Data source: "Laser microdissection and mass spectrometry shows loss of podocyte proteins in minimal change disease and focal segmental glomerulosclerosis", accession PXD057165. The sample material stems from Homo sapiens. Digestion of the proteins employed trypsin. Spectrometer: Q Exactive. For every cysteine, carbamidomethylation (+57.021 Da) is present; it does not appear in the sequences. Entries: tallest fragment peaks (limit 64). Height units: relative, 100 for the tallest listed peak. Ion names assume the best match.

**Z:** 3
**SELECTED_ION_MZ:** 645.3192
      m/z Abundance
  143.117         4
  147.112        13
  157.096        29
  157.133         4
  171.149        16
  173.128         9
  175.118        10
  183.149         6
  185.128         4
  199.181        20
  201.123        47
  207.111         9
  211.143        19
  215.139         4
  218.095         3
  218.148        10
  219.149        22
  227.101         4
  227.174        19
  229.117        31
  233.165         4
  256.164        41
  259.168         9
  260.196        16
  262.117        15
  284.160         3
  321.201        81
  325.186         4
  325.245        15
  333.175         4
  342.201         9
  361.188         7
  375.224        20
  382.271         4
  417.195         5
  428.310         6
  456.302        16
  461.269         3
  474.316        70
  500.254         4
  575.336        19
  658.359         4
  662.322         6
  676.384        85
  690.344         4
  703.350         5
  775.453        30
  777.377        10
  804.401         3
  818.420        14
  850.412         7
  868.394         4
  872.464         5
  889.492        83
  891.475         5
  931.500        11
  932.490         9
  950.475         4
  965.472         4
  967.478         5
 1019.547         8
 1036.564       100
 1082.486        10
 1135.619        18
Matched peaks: 147.112 [y1]; 218.148 [y2]; 333.175 [y3]; 461.269 [y4]; 868.394 [y7]; 1082.486 [y9]; 229.117 [b2]; 342.201 [b3]; 967.478 [b8]; 201.123 [a2]
Proposed peptide: DLLIAYYDVDYEKN[+0.9840]AK (prob. 90%)
PTMs: deamidation on N14
Formula: C89H132N18O30
Monoisotopic mass: 1932.9357 Da
Error: +0.0 ppm
From protein: Protein disulfide-isomerase A3 (PDIA3, P30101)
Protein positions: 259-274
Order taken from the database: D1-L2, I4-Y7, D10-E12